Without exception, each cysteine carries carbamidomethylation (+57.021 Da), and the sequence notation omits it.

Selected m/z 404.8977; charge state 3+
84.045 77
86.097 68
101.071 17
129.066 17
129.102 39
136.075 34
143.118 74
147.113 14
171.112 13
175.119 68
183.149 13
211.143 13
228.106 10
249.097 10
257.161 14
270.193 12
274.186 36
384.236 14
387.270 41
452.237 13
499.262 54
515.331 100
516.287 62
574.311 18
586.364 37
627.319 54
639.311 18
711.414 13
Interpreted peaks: y1 +R (175.119), y2 +V (274.186), y3 +L (387.270), y5 +GA (515.331), y6 +A (586.364), b2 +RI (270.193), b3 +N (384.236), b4 +D (499.262), b5 +Q (627.319), y2-17 (257.161), internal-AG (129.066), Imm-Q-17 (84.045), Imm-L/I (86.097), Imm-Q (101.071)
Peptide: RINDQAGALVR
Reliability: 0.99
Mods: none | Formula: C50H89N19O16 | Share of listed intensity explained: 64% | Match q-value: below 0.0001 | Order taken from the database: R1-I2, G7-A8

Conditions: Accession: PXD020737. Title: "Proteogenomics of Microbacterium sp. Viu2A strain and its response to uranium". The sample is from Microbacterium sp. Sample conditions: strain: Viu2A. The digestion used trypsin. Acquisition instrument: Q Exactive HF.